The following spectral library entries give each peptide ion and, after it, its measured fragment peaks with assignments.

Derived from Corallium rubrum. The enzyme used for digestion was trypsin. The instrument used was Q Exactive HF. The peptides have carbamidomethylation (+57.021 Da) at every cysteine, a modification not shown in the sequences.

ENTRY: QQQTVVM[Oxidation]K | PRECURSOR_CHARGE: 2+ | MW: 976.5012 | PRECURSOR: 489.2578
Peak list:
129.0663 | 69
129.1026 | 42 y1-H2O
130.0869 | 27 y1-NH3
147.1131 | 44 y1
166.0869 | 22
185.0919 | 10
195.0771 | 22
201.1227 | 10 TV internal
212.1036 | 59 QT-H2O internal
213.0872 | 12
222.0870 | 17
223.0709 | 11
230.1129 | 7 QT internal
230.1504 | 24 y2-CH4SO
240.0985 | 95 b2-NH3
247.1105 | 17 VM[Oxidation] internal
257.1252 | 9 b2
276.1376 | 12 y2-H2O
294.1488 | 94 y2
329.2183 | 29 y3-CH4SO
351.1307 | 17
368.1576 | 30 b3-NH3
393.2176 | 100 y3
428.2876 | 22 y4-CH4SO
434.1672 | 19
451.1943 | 47
452.1869 | 11
469.2035 | 14 b4-NH3
492.2854 | 34 y4
505.2409 | 9
529.3381 | 26 y5-CH4SO
550.2664 | 15
593.3332 | 39 y5
640.3657 | 11
657.3901 | 8 y6-CH4SO
703.3826 | 7 y6-H2O
704.3632 | 11 y6-NH3
721.3900 | 9 y6
791.4100 | 10
960.4839 | 23
Reliability: almost certain

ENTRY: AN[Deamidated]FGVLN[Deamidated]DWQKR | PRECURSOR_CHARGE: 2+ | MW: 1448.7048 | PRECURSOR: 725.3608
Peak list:
120.0813 | 100 immonium F
129.1028 | 21 GV-CO internal
130.0654 | 6
141.0662 | 8
147.1132 | 3
157.0977 | 7 GV internal
159.0778 | 4 a2
159.0918 | 11 immonium W
175.1195 | 39 y1
183.1503 | 12
185.1654 | 6
186.0881 | 11
187.0713 | 8 b2
205.0978 | 25 FG internal
235.1076 | 3
241.1188 | 9
259.1444 | 7
303.2144 | 9 y2
315.1458 | 3 WQ internal
320.1257 | 17 N[Deamidated]FG internal
334.1404 | 3 b3
343.1625 | 6
345.1555 | 8
348.1183 | 16
373.1501 | 11 b4-H2O
391.1585 | 32 b4
419.1955 | 7 N[Deamidated]FGV internal
444.2248 | 6
445.2136 | 3
462.2349 | 15 a5
490.2307 | 12 b5
617.3522 | 40 y4
732.3817 | 41 y5
830.3820 | 3 y6-NH3
847.4081 | 81 y6
942.4877 | 6 y7-H2O
943.4731 | 7 y7-NH3
960.4924 | 87 y7
1059.5591 | 10 y8
1116.5802 | 22 y9
Reliability: highly likely

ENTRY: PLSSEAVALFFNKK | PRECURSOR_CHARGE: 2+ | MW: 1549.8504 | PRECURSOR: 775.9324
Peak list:
110.0717 | 6
120.0812 | 25 immonium F
129.1025 | 22 y1-H2O
130.0864 | 6 y1-NH3
136.0758 | 4
141.1024 | 5
147.1135 | 10 y1
175.1192 | 7
183.1493 | 100 a2
201.1233 | 6 LS internal
211.1441 | 43 b2
226.1183 | 9
243.1450 | 7 NK internal
244.1300 | 6
275.2069 | 19 y2
298.1759 | 19 b3
375.1510 | 5 SSEA internal
389.2507 | 8 y3
486.2563 | 4 a5
514.2567 | 7 b5
536.3217 | 9 y4
537.3041 | 5
585.2875 | 10 b6
592.3579 | 7
683.3849 | 11 y5
684.3730 | 10
688.3409 | 10
755.3950 | 5 b8
796.4724 | 8 y6
797.4595 | 5
801.4234 | 12
867.5090 | 16 y7
868.4973 | 14
966.5823 | 8 y8
1037.6188 | 8 y9
1038.6031 | 8
1253.6803 | 5 y11
1254.6700 | 6
1340.7244 | 16 y12
1341.7183 | 18 y12 13C
Reliability: almost certain